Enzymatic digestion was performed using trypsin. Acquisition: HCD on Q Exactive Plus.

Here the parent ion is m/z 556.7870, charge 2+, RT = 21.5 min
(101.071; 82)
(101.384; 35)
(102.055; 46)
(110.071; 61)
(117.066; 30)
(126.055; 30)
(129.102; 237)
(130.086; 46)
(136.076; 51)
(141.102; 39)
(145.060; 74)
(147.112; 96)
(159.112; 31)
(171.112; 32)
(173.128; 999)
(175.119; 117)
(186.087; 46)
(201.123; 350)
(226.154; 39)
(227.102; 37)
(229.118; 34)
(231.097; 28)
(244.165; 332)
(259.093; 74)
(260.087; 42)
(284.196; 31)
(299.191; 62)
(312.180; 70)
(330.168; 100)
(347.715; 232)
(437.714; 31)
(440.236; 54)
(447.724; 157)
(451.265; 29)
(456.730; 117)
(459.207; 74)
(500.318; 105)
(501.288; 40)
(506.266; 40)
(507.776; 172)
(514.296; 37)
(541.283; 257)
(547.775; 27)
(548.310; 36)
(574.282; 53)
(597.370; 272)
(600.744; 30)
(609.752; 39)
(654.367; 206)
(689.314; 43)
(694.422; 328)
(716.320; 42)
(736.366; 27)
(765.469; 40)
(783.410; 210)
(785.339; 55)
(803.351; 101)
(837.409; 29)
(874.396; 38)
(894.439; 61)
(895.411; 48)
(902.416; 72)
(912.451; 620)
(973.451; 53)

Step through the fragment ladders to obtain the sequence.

The uncharged mass of the precursor at m/z 556.7870 (2+) is 1111.559 Da.

y ladder (C-terminus first), start = water + proton (19.018):
y1 175.119: +156.101 = R
y2 312.180: +137.061 = H
y3 440.236: +128.056 = Q
y4 541.283: +101.047 = T
y5 654.367: +113.084 = L/I
y6 783.410: +129.043 = E
y7 912.451: +129.041 = E
From the final y ion to the whole peptide (MH+): 200.12 = perhaps L/I + S, or T + V (order unknown)

Starting from a proton (1.007), the b series reads from the N-terminus:
b2 201.123: +200.116 = perhaps L/I + S, or T + V (order unknown)
b3 330.168: +129.045 = E
b4 459.207: +129.039 = E

Putting the steps together: <gap 200.116>EELTQHR. This is not a full sequence. Leu and Ile weigh the same, so both are written L.

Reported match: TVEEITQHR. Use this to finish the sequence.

200.116 = TV (calculated 200.116)
Calculated mass 1111.562 Da; observed 1111.559 Da.

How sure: 0.99
Fragment annotation: 175.119 y(1), 312.180 y(2), 440.236 y(3), 541.283 y(4), 654.367 y(5), 783.410 y(6), 912.451 y(7), 456.730 y(7)++, 506.266 y(8)++, 201.123 b(2), 330.168 b(3), 459.207 b(4), 894.439 y(7)-H2O, 447.724 y(7)-H2O++, 173.128 a(2), 229.118 internal VE, 231.097 internal EE-CO, 259.093 internal EE, 101.071 Q immonium, 102.055 E immonium, 110.071 H immonium